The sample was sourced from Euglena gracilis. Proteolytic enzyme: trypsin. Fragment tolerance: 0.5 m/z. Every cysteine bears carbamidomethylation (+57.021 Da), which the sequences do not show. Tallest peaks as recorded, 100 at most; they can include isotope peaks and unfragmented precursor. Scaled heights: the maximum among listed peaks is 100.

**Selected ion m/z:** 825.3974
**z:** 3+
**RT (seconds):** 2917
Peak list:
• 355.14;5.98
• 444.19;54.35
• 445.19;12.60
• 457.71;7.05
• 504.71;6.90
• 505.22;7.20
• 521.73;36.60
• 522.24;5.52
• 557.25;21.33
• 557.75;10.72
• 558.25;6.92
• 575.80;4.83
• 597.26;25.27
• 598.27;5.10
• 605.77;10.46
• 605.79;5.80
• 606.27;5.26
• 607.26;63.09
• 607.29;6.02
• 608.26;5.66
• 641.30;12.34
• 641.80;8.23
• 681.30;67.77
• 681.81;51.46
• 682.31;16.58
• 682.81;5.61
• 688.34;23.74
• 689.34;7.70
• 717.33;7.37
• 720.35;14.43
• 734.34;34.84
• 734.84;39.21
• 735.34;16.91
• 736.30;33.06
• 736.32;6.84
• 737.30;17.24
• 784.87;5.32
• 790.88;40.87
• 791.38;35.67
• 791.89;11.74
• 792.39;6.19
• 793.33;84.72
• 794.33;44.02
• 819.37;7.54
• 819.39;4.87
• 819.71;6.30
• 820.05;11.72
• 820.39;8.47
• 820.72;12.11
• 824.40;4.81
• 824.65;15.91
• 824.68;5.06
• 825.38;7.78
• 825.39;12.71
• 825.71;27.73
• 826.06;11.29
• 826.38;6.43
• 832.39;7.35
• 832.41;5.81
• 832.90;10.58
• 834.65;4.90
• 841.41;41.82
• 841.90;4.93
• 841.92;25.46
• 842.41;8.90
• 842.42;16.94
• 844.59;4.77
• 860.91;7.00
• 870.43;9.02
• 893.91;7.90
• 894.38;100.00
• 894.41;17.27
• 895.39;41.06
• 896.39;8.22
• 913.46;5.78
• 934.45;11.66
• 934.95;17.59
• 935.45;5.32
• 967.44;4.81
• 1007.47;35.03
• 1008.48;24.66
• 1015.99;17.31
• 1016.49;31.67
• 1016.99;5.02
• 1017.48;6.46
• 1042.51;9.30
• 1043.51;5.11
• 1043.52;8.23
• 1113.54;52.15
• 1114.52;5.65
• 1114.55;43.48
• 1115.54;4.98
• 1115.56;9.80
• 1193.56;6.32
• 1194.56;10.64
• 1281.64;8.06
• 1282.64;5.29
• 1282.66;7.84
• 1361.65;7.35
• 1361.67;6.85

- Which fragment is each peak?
  444.19 is y4, 607.26 is y5 +Y, 736.30 is y6 +E, 793.33 is y7 +G, 894.38 is y8 +T, 1007.47 is y9 +L, 1193.56 is y10 +W, 1361.65 is y12 +PA, 681.30 is y12^2, 893.91 is y17^2, 967.44 is y18^2 +F, 355.14 is b3 +RPT, 688.34 is b5 +WF, 913.46 is b8 +PGA, 1042.51 is b9 +E, 521.73 is b9^2, 1113.54 is b10 +A, 557.25 is b10^2, 605.77 is b11^2 +P, 1281.64 is b12 +A, 641.30 is b12^2, 734.84 is b13^2 +W, 790.88 is b14^2 +L, 841.41 is b15^2 +T, 870.43 is b16^2 +G, 934.95 is b17^2 +E, 1016.49 is b18^2 +Y, 832.90 is b15-NH3^2 or b15-H2O^2, 445.19 is y4 13C, 689.34 is b5 13C, 794.33 is y7 13C, 1008.48 is y9 13C, 1043.51 is b9 13C, 1114.52 is b10 13C, 1282.64 is b12 13C

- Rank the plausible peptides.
  1. RPTWFPGAEAPAWLTGEYPGDR (99%)

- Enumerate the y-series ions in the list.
  y4, y5, y6, y7, y8, y9, y10, y12, y17 and y18.